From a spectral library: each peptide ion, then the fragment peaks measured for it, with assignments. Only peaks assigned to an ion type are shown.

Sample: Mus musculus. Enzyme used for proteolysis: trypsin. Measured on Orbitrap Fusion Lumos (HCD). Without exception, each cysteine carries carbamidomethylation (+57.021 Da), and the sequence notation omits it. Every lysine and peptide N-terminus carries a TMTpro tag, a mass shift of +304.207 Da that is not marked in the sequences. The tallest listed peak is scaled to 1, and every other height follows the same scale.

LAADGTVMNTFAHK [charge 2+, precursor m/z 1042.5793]
<pre>
110.0711/0.14 (imm. H);
305.2142/0.62 (tag ion);
390.3037/0.40 (a(1)+);
418.2983/0.89 (b(1)+);
451.3201/0.94 (y(1)+);
489.3358/0.50 (b(2)+);
560.3729/0.21 (b(3)+);
570.3694/0.07 (y(2)-H2O+);
588.3794/1.00 (y(2)+);
659.4158/0.44 (y(3)+);
675.3997/0.61 (b(4)+);
732.4197/0.09 (b(5)+);
805.4741/0.09 (a(6)+);
806.4863/0.21 (y(4)+);
815.4537/0.07 (b(6)-H2O+);
833.4694/0.33 (b(6)+);
889.5132/0.04 (y(5)-H2O+);
904.5385/0.07 (a(7)+);
907.5378/0.17 (y(5)+);
914.5261/0.11 (b(7)-H2O+);
932.5364/0.20 (b(7)+);
1021.5745/0.18 (y(6)+);
1034.0720/0.16 (parent-NH3++);
1063.5778/0.14 (b(8)+);
1064.5790/0.14 (b(8)+ M+1);
1152.6200/0.18 (y(7)+);
1153.6210/0.19 (y(7)+ M+1);
1177.6194/0.08 (b(9)+);
1251.6832/0.07 (y(8)+);
1260.6648/0.04 (b(10)-H2O+);
1261.6661/0.05 (b(10)-H2O+ M+1);
1407.7319/0.05 (b(11)-H2O+);
1408.7229/0.10 (b(11)-NH3+);
1409.7450/0.15 (y(10)+);
1425.7284/0.06 (b(11)+);
1426.7393/0.10 (b(11)+ M+1);
1496.7650/0.07 (b(12)+);
1666.8627/0.04 (y(13)+)
</pre>
Confidence: near certain